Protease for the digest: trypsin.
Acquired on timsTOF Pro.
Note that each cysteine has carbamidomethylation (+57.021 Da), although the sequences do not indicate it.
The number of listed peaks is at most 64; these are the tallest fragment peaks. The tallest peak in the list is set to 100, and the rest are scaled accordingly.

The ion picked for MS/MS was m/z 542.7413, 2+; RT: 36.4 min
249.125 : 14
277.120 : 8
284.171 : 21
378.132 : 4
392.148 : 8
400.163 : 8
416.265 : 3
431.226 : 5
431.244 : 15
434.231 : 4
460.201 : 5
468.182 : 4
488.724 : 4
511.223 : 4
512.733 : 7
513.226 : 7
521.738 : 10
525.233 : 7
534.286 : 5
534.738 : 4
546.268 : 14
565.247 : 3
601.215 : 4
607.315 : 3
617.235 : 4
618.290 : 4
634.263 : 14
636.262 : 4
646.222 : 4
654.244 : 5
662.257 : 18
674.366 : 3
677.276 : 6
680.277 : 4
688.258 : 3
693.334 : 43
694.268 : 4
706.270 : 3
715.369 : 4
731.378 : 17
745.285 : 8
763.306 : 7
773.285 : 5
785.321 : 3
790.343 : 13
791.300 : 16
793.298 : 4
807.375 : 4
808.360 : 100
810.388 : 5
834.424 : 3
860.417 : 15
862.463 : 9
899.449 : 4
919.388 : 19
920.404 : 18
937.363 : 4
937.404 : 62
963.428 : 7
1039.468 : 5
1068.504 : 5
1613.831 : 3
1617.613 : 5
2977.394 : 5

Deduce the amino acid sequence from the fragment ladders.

Neutral mass 1083.468 Da (precursor m/z 542.7413, 2+).

Starting from water plus a proton (19.018), the y series reads from the C-terminus:
y2 284.171: +265.153 = a gap (could be H + K, in either order)
y3 431.244: +147.073 = F
y4 546.268: +115.024 = D
y5 693.334: +147.066 = F
y6 808.360: +115.026 = D
y7 937.404: +129.044 = E
Step from the last y ion to MH+: 147.07 = F

b-ion ladder, read starting at the N-terminus, from a single proton (1.007):
b2 277.120: +276.113 = a gap (could be E + F, in either order)
b3 392.148: +115.028 = D
b5 654.244: +262.096 = a gap (could be D + F, or M + M, in either order)
Gap between the last b ion and the whole peptide (MH+, less water): 412.22 = residues not identified by this step

Reading, N- to C-terminus: FEDFDF(265.153 Da) (unresolved stretches are given as masses).

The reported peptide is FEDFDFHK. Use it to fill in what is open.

The gap of 265.153 is HK, calculated 265.154.
The whole peptide comes to 1083.466 Da, against 1083.468 measured.

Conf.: 0.99
Fragment annotation: 249.125 (a2), 277.120 (b2), 284.171 (y2), 378.132 (int. DFD), 392.148 (b3), 400.163 (int. DFH), 431.244 (y3), 460.201 (y7-H2O(2+)), 546.268 (y4), 654.244 (b5), 693.334 (y5), 790.343 (y6-H2O), 808.360 (y6), 919.388 (y7-H2O), 937.404 (y7)